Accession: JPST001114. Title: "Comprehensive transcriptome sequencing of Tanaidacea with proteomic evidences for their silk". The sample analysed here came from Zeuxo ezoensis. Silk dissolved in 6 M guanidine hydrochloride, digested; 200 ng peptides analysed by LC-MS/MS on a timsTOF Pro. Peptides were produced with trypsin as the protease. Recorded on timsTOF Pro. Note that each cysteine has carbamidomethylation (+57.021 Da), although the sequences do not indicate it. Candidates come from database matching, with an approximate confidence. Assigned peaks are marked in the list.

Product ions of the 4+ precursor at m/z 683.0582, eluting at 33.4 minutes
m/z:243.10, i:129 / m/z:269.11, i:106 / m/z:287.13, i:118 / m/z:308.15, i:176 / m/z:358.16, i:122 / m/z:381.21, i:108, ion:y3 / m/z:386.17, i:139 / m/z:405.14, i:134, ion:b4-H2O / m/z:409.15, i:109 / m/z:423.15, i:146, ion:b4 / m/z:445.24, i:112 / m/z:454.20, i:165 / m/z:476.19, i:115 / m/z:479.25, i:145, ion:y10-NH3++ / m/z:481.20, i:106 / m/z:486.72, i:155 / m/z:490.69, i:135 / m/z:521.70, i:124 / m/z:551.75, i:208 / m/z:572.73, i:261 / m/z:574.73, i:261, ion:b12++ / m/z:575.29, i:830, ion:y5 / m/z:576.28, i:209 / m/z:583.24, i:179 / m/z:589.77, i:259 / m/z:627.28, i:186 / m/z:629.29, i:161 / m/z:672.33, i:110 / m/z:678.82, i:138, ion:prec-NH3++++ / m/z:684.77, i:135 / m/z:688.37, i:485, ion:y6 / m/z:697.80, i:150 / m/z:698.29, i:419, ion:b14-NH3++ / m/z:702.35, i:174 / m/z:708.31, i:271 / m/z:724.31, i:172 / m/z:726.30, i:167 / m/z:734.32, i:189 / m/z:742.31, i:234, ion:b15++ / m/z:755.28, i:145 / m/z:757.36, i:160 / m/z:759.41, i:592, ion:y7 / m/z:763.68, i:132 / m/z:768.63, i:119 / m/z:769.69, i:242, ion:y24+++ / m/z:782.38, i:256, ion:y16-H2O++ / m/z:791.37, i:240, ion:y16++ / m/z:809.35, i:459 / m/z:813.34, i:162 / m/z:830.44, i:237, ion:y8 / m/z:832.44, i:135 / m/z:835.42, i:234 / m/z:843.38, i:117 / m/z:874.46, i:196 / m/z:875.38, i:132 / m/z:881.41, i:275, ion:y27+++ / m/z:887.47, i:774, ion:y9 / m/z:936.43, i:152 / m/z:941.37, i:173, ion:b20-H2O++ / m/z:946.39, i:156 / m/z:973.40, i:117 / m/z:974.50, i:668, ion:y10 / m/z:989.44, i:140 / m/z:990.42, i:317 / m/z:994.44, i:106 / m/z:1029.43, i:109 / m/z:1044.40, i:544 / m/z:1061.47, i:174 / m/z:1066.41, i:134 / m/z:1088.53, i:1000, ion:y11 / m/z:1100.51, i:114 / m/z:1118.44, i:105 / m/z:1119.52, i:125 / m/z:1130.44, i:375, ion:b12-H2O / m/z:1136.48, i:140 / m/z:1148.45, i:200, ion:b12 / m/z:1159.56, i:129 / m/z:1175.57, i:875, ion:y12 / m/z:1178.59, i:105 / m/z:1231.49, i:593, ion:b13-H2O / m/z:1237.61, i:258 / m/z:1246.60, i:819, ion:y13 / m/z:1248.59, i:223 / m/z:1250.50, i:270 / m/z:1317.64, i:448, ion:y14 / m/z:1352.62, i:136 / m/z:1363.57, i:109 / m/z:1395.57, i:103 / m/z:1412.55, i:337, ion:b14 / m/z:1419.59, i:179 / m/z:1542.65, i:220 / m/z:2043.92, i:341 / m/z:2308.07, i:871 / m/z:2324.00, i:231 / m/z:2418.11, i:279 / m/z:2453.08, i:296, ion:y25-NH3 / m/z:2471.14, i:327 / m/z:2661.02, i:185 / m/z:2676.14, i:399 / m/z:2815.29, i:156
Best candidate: SN[+0.9840]GYANSHASSATYAASNSGAALHGYAK
Match confidence: very high
Modifications: deamidation on N2 | Molecular formula: C115H169N35O43 | Precursor error: -2.8 ppm | Protein: Fibroin 2A (A0A8K1SRZ6) | Precursor neutral mass: 2728.204 Da